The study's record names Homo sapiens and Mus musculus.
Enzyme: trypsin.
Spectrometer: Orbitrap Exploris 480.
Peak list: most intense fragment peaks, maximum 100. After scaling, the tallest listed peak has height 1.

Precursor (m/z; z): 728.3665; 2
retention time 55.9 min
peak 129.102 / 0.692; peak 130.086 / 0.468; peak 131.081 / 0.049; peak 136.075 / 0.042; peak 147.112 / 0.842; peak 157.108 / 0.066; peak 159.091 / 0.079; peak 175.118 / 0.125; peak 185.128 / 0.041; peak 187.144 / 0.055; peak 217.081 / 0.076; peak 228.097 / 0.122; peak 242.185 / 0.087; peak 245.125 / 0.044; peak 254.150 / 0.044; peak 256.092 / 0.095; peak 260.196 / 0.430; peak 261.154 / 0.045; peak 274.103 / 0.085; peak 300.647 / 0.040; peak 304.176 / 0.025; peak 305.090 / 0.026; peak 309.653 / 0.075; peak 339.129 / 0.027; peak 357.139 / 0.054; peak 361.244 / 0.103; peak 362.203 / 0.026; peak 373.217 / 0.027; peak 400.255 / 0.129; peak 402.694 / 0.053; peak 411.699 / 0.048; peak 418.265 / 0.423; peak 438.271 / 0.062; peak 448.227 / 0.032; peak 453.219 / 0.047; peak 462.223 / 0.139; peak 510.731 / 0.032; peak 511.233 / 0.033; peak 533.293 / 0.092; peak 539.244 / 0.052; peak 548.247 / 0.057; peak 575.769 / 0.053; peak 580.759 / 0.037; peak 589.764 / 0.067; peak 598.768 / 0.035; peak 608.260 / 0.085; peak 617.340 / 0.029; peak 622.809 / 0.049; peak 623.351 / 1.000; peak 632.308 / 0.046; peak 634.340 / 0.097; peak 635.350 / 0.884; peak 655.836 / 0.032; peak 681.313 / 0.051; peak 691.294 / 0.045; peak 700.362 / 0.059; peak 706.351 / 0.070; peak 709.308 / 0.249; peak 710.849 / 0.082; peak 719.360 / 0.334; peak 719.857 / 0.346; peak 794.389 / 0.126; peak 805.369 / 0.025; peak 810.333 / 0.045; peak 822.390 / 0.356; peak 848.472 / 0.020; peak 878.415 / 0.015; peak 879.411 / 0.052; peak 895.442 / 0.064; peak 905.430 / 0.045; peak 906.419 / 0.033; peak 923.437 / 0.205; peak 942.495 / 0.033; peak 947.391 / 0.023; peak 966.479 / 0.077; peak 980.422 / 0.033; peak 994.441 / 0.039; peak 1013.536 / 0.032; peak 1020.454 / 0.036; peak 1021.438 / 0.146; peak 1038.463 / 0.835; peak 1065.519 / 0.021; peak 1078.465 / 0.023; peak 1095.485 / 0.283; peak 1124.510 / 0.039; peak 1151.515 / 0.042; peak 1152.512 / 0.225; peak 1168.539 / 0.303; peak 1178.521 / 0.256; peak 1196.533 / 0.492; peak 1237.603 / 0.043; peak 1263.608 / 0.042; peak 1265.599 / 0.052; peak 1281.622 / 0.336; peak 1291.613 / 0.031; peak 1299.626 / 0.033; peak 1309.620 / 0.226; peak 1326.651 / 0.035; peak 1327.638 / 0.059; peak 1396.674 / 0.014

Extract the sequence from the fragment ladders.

The uncharged mass of the precursor at m/z 728.3665 (2+) is 1454.718 Da.

y ladder from the C-terminus, baseline water + proton = 19.018:
y1 147.112: +128.094 = K
y2 260.196: +113.084 = L/I
y3 361.244: +101.048 = T
y4 418.265: +57.021 = G
y5 533.293: +115.028 = D
y6 634.340: +101.047 = T
y8 848.472: +214.132 = a gap that fits L/I + T (order open)
y10 1065.519: +217.047 = a gap that fits C(+57.02) + G (order open)
y12 1299.626: +234.107 = a gap that fits A + Y, or F + S, or H + P (order open)
From the final y ion to the full peptide (MH+): 156.10 = R

b-ion ladder, read starting at the N-terminus, from a single proton (1.007):
b2 304.176: +303.169 = a gap that fits F + R (order open)
b4 448.227: +144.051 = a gap that fits G + S (order open)
b5 608.260: +160.033 = C(+57.02)
b6 709.308: +101.048 = T
b7 822.390: +113.082 = L/I
b8 923.437: +101.047 = T
b9 1038.463: +115.026 = D
b10 1095.485: +57.022 = G
b11 1196.533: +101.048 = T
b12 1309.620: +113.087 = L/I
From the final b ion to the whole peptide (MH+ minus water): 128.10 = K

Across the two ladders, b 304.176 to the complement of y 1299.626: 147.07 = F
Across the two ladders, b 304.176 to the complement of y 1065.519: 87.04 = S
Across the two ladders, b 448.227 to the complement of y 1065.519: 57.01 = G

The assignment is RFSGC[Carbamidomethyl]TLTDGTLK, and calculation gives its mass as 1454.719 Da. The steps do not tell L from I, so the letters chosen there are not shown by the ladders.

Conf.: confident, 99%
Labelled peaks: y1 at 147.112 | y2 at 260.196 | y3 at 361.244 | y4 at 418.265 | y5 at 533.293 | y6 at 634.340 | y8 at 848.472 | y10 at 1065.519 | y12 at 1299.626 | b2 at 304.176 | b4 at 448.227 | b5 at 608.260 | b6 at 709.308 | b7 at 822.390 | b7++ at 411.699 | b8 at 923.437 | b8++ at 462.223 | b9 at 1038.463 | b10 at 1095.485 | b10++ at 548.247 | b11 at 1196.533 | b11++ at 598.768 | b12 at 1309.620 | y1-H2O at 129.102 | y1-NH3 at 130.086 | y2-H2O at 242.185 | y4-H2O at 400.255 | y12-H2O at 1281.622 | b6-H2O at 691.294 | b7-NH3 at 805.369 | b7-H2O++ at 402.694 | b8-H2O at 905.430 | b8-NH3 at 906.419 | b8-H2O++ at 453.219 | b9-H2O at 1020.454 | b9-NH3 at 1021.438 | b9-H2O++ at 510.731 | b10-NH3 at 1078.465 | b10-H2O++ at 539.244 | b11-H2O at 1178.521 | b11-H2O++ at 589.764 | b12-H2O at 1291.613 | a6 at 681.313 | a8 at 895.442 | a11 at 1168.539 | p-H2O++ at 719.360 | p-NH3++ at 719.857 | TD internal at 217.081 | TDG-H2O internal at 256.092 | TDG internal at 274.103 | SGC[Carbamidomethyl] internal at 305.090 | b9-H2O++ isotope at 511.233